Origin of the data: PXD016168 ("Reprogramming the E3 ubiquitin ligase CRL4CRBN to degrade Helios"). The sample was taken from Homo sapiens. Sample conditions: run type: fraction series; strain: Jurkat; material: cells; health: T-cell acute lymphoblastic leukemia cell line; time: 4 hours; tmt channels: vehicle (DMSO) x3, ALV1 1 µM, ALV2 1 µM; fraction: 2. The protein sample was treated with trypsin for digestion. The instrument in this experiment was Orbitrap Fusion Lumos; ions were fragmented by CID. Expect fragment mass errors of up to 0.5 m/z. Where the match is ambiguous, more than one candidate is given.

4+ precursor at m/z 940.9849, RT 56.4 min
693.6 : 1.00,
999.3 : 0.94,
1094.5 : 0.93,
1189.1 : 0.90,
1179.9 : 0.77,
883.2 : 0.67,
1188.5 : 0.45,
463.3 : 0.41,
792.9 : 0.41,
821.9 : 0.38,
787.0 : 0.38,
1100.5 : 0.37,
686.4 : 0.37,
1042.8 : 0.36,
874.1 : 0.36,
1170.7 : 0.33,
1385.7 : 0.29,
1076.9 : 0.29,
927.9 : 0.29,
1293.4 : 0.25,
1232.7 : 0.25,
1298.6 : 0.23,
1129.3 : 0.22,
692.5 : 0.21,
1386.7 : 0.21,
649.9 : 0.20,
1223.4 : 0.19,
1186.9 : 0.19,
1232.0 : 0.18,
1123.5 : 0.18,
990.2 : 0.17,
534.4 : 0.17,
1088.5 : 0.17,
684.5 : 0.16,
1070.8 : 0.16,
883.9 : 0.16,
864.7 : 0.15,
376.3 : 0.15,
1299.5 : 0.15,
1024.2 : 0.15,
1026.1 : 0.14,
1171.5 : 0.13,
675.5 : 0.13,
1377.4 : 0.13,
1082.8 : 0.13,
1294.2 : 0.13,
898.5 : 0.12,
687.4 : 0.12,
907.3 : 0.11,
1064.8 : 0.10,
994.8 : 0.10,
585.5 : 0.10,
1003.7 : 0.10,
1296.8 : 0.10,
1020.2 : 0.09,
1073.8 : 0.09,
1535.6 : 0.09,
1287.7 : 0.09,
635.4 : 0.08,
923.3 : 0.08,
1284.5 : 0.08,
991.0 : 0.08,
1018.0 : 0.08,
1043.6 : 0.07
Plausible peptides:
1) [+229.1629]-VQQTPDGSQQSPDGTQLPSGHPLPATSQGTASK[+229.1629] (0.99)
PTMs: a TMT 6/10/11-plex tag on the N-terminus and a TMT 6/10/11-plex tag on K33
Chemical formula: C153[13C]8H260N44[15N]2O57
Calculated monoisotopic mass: 3759.9070 Da
Share of listed intensity explained: 48%
Backbone bonds with an ion: 16 of 32
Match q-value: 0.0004
From protein: 5-aminolevulinate synthase, non-specific, mitochondrial (ALAS1, P13196)
Residues: 75-107
Ion assignments: 376.3 = y_1; 463.3 = y_2; 534.4 = y_3; 585.5 = b_3; 635.4 = y_4; 675.5 = y_5-17; 686.4 = b_4; 687.4 = b_4+i; 692.5 = y_5; 792.9 = y_22^3; 821.9 = y_23^3; 864.7 = y_24^3; 883.2 = y_16^2; 898.5 = b_6; 907.3 = y_25^3 or y_7; 990.2 = b_17-18^2; 999.3 = b_17^2; 1003.7 = y_18^2; 1026.1 = y_29^3; 1073.8 = y_20-18^2; 1082.8 = y_20^2; 1170.7 = b_9; 1171.5 = b_9+i; 1189.1 = y_22^2; 1232.0 = y_23^2; 1293.4 = b_23^2; 1298.6 = b_10; 1299.5 = b_10+i; 1377.4 = b_25^2; 1385.7 = b_11; 1535.6 = b_28^2